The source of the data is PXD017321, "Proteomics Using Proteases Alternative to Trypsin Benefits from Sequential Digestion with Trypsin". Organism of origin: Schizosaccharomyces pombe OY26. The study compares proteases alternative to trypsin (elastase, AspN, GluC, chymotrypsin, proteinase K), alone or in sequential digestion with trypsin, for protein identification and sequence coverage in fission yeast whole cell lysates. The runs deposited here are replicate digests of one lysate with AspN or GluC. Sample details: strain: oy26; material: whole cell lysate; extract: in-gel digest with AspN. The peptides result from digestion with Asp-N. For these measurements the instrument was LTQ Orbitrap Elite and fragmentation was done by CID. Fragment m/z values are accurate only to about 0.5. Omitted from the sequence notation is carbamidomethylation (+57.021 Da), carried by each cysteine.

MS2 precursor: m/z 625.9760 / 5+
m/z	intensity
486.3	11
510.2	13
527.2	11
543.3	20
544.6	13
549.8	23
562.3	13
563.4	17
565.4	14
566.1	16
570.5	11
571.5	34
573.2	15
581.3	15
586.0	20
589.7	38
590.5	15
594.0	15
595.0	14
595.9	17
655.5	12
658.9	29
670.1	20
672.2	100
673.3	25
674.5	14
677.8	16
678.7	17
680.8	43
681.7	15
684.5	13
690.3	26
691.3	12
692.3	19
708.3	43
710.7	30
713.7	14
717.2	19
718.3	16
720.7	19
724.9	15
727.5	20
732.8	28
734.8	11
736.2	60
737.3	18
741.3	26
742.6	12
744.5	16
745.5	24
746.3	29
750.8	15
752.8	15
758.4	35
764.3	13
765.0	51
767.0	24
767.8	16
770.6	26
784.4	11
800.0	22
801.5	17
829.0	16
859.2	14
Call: DRIVRAFLIEEQKIVKQKLKQLSSQK
Estimated probability: 90%
Molecular formula: C140H245N41O39
Monoisotopic mass: 3124.8448 Da
Precursor error: -0.4 ppm
Intensity explained: 21%
Taxon: Schizosaccharomyces pombe
Measured neutral mass: 3124.844 Da
Order taken from the database: D1-E11, V15-K20, L22-K26
Explained peaks:
486.3	11	unassigned
510.2	13	unassigned
527.2	11	unassigned
543.3	20	unassigned
544.6	13	unassigned
549.8	23	unassigned
562.3	13	y_5
563.4	17	unassigned
565.4	14	unassigned
566.1	16	unassigned
570.5	11	unassigned
571.5	34	b_14^3
573.2	15	unassigned
581.3	15	unassigned
586.0	20	unassigned
589.7	38	unassigned
590.5	15	unassigned
594.0	15	unassigned
595.0	14	unassigned
595.9	17	unassigned
655.5	12	unassigned
658.9	29	unassigned
670.1	20	unassigned
672.2	100	b_11^2
673.3	25	unassigned
674.5	14	unassigned
677.8	16	unassigned
678.7	17	unassigned
680.8	43	unassigned
681.7	15	unassigned
684.5	13	unassigned
690.3	26	y_6
691.3	12	y_6 13C
692.3	19	unassigned
708.3	43	unassigned
710.7	30	unassigned
713.7	14	unassigned
717.2	19	unassigned
718.3	16	unassigned
720.7	19	unassigned
724.9	15	unassigned
727.5	20	unassigned
732.8	28	unassigned
734.8	11	unassigned
736.2	60	b_12^2
737.3	18	unassigned
741.3	26	unassigned
742.6	12	unassigned
744.5	16	unassigned
745.5	24	unassigned
746.3	29	unassigned
750.8	15	unassigned
752.8	15	unassigned
758.4	35	unassigned
764.3	13	unassigned
765.0	51	y_13^2
767.0	24	unassigned
767.8	16	unassigned
770.6	26	unassigned
784.4	11	unassigned
800.0	22	unassigned
801.5	17	unassigned
829.0	16	unassigned
859.2	14	unassigned